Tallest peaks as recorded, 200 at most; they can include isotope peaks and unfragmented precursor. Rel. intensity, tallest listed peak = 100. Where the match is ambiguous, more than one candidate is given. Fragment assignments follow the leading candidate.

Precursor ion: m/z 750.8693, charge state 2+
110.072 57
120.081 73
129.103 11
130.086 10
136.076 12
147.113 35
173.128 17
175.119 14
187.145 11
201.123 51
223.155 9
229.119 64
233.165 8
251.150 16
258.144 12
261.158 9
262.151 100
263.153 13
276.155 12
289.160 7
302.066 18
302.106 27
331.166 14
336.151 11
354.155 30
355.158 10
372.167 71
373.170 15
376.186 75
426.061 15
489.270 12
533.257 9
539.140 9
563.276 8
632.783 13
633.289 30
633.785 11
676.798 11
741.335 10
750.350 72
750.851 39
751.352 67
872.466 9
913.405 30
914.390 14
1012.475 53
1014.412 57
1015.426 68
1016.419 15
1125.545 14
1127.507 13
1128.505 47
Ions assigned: imm(H) 110.072, imm(F) 120.081, y1-H2O 129.103, y1-NH3 130.086, y1 147.113, a2 201.123, b2 229.119, int LF-CO 233.165, y2-H2O 258.144, int LF 261.158, y2 276.155, y3-H2O 373.170, b3 376.186, b4 489.270, y5 533.257, y10++ 563.276, y8 913.405, y9 1012.475, y10 1125.545
Candidates, best first:
1. DLFIVDQHAADEK, 99%
Mass error: -1.0 ppm
Precursor neutral mass: 1499.724 Da
Order not shown by the fragments: D1-L2, D6-H8, A9-D11

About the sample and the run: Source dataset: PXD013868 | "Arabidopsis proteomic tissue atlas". Source species: Arabidopsis thaliana. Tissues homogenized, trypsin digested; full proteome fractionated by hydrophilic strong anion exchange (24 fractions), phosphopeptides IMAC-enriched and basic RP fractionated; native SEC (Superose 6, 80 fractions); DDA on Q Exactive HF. Recorded for this sample: strain: Columbia-0; genotype: wild type. Peptides were produced with trypsin as the protease. Mass spectrometer Q Exactive HF, fragmentation HCD.